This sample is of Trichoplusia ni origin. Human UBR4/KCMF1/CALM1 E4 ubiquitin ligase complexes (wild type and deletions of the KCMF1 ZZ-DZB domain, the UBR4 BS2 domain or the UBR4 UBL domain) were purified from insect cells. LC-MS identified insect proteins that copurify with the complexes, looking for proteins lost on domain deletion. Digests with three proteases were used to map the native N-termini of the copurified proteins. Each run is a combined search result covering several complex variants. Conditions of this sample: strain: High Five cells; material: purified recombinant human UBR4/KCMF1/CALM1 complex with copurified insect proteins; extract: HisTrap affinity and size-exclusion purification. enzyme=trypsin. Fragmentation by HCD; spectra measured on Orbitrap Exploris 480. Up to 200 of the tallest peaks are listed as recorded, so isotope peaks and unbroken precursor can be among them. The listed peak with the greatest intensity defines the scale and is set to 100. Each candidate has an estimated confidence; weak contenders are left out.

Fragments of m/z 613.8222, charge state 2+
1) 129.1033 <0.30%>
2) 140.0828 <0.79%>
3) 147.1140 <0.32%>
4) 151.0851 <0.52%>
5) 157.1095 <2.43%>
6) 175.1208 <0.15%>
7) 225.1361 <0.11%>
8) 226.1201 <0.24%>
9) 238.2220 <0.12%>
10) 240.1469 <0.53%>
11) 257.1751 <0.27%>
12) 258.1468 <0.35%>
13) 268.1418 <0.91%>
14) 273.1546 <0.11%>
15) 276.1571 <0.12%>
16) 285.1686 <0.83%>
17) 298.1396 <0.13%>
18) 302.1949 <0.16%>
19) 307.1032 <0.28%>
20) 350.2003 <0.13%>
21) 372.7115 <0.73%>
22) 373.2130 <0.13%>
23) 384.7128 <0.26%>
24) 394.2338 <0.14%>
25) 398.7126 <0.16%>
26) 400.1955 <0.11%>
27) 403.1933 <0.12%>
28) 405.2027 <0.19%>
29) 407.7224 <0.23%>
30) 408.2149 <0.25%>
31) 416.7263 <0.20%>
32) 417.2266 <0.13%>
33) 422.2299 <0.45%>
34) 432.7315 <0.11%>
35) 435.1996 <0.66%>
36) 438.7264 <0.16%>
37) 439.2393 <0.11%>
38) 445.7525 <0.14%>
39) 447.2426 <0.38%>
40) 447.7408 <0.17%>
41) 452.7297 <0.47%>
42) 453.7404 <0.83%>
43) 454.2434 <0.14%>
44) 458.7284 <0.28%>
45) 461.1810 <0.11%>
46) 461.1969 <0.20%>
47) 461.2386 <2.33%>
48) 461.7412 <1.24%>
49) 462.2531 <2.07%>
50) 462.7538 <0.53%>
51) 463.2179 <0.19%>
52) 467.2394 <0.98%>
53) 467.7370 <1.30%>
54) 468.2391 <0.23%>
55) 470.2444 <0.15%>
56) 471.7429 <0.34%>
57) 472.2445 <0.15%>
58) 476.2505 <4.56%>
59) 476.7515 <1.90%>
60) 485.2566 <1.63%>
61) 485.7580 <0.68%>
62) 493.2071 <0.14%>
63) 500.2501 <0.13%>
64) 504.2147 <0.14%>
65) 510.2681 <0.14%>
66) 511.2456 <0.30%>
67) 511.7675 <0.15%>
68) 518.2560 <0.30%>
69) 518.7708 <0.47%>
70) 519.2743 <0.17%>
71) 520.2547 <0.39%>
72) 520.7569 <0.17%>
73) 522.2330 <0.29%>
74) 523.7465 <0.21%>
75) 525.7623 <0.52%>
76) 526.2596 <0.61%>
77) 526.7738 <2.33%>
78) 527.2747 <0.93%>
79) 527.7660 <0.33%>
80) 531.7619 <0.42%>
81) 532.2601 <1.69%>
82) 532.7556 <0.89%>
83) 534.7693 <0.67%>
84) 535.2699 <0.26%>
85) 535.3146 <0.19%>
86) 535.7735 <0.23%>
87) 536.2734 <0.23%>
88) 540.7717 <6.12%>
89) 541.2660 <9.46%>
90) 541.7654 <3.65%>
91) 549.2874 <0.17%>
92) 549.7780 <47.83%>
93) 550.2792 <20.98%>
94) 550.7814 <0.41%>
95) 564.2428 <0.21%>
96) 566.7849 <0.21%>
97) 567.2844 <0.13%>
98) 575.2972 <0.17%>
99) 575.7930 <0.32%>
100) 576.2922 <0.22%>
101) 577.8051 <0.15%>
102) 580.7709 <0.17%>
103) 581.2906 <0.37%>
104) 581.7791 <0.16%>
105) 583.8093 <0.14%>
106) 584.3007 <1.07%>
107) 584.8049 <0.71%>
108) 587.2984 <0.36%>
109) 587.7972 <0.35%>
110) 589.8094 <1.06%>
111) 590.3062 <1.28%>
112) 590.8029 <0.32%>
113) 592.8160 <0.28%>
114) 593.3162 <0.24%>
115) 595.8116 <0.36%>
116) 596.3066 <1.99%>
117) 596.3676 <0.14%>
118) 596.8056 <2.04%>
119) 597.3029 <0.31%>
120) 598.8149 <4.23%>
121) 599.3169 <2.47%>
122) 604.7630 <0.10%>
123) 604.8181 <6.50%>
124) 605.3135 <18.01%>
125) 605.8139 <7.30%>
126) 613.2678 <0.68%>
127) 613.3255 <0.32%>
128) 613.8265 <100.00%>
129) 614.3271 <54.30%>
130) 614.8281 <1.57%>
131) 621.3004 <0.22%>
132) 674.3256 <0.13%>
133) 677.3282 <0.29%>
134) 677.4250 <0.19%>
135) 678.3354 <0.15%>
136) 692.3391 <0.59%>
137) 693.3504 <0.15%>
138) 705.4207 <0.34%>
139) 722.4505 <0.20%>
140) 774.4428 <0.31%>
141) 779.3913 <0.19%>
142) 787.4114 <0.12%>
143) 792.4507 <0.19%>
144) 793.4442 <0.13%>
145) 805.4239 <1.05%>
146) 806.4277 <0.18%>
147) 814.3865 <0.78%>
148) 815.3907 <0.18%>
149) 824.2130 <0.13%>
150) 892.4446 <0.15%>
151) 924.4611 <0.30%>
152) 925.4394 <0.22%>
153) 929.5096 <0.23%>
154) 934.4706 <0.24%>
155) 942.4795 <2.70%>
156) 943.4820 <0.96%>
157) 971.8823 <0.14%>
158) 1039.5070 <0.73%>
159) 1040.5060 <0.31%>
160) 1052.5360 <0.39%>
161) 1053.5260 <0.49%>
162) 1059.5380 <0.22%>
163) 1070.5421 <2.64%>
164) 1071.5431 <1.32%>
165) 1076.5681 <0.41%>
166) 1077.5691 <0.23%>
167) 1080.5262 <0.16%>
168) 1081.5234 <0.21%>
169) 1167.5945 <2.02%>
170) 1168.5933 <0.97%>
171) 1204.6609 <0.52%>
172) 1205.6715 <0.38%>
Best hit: RQHLAVSHEK plus a sodium ion in place of a proton (+21.982 Da), site not determined - 0.90
Source protein: Protein purity of essence (LOC113494523, A0A7E5VK81)
Precursor neutral mass: 1225.630 Da
Fragment assignments: 613.8265 -> p++; 614.3271 -> p++ isotope; 605.3135 -> p-NH3++; 605.8139 -> p-NH3++ isotope; 604.8181 -> p-H2O++; 540.7717 -> b9++; 942.4795 -> y8; 1070.5421 -> y9; 526.7738 -> y9-H2O++; 532.2601 -> b9-NH3++; 614.8281 -> p++ 2nd isotope; 1071.5431 -> y9 isotope; 805.4239 -> y7; 943.4820 -> y8 isotope; 527.2747 -> y9-H2O++ isotope; 268.1418 -> b2-NH3; 285.1686 -> b2; 435.1996 -> y3; 692.3391 -> y6; 422.2299 -> b3; 531.7619 -> b9-H2O++; 1052.5360 -> y9-H2O; 258.1468 -> int(AVS); 705.4207 -> b6; 471.7429 -> y8++; 147.1140 -> y1; 774.4428 -> b7-H2O; 129.1033 -> y1-H2O; 522.2330 -> y4; 257.1751 -> a2; 929.5096 -> b8; 621.3004 -> y5; 405.2027 -> b3-NH3; 677.4250 -> a6; 535.3146 -> b4; 792.4507 -> b7; 806.4277 -> y7 isotope; 472.2445 -> y8++ isotope; 394.2338 -> a3; 298.1396 -> y2; 674.3256 -> y6-H2O; 787.4114 -> y7-H2O